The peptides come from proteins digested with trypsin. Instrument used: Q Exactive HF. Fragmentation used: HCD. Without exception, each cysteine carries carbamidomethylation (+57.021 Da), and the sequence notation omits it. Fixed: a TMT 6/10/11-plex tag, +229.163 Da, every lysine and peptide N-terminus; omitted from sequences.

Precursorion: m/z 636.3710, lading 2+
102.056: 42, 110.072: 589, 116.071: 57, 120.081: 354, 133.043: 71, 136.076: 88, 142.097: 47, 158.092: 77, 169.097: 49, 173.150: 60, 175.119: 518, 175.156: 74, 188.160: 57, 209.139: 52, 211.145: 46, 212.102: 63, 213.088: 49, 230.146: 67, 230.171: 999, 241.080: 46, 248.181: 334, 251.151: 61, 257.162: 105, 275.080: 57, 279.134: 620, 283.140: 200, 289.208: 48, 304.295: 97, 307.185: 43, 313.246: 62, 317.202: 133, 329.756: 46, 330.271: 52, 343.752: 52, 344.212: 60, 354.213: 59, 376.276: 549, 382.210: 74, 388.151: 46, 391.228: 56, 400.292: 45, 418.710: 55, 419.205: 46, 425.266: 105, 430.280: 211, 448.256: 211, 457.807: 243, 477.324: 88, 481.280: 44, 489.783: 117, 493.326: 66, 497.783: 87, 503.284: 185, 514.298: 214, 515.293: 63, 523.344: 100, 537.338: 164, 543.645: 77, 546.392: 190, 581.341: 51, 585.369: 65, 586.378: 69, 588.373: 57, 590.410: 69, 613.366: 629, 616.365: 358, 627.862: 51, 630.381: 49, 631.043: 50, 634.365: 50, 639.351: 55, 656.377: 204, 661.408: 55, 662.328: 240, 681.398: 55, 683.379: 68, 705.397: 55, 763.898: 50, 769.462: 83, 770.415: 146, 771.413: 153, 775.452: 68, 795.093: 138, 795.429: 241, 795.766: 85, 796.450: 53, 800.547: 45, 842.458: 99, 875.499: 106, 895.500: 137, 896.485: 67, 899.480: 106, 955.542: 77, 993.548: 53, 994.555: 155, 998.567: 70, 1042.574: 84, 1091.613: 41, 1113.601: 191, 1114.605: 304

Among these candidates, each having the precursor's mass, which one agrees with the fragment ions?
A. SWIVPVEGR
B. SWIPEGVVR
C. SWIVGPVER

(B)
Matched b and y ions stand at 7 for A, 11 for B and 7 for C.

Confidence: 0.99
Ion assignments:
102.06 imm E
158.09 y1-NH3
175.12 y1
230.17 tag ion
257.16 y2-NH3
289.21 a1
317.20 b1
430.28 y4
503.28 b2
588.37 a3
616.37 b3
627.86 precursor-NH3(2+)
639.35 y6-NH3
656.38 y6
769.46 y7
842.46 b5
899.48 b6
955.54 y8
998.57 b7